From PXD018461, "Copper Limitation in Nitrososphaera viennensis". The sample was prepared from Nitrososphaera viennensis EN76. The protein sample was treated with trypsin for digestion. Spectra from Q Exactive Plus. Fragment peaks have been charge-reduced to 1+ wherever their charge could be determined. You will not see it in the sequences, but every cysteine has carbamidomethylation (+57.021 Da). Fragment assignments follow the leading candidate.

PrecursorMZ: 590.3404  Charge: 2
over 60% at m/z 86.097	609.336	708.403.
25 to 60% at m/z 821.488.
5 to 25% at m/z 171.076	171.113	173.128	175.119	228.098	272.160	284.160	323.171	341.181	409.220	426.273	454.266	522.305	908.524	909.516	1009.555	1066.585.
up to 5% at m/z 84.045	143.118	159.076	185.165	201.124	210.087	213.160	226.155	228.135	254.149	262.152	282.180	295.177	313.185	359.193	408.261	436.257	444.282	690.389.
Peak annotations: 175.119 (y1 +R); 262.152 (y2 +S); 409.220 (y3 +F); 522.305 (y4 +I); 609.336 (y5 +S); 708.403 (y6 +V); 821.488 (y7 +I); 908.524 (y8 +S); 1066.585 (y10 +GT); 171.113 (b2 +LG); 272.160 (b3 +T); 359.193 (b4 +S); 690.389 (y6-18); 254.149 (b3-18); 341.181 (b4-18); 454.266 (b5-18); 143.118 (a2); 159.076 (int(GT)); 173.128 (int(SI-28)); 185.165 (int(IV-28)); 201.124 (int(SI)); 213.160 (int(IV)); 86.097 (Imm-L/I)
Matches:
#1 LGTSIVSIFSR [high, 99%]
Backbone bonds with an ion: 10 of 10 | From protein: Luciferase-like monooxygenase family protein (mer, A0A060HGF9) | Residues: 59-69 | Stretches of unproven order: none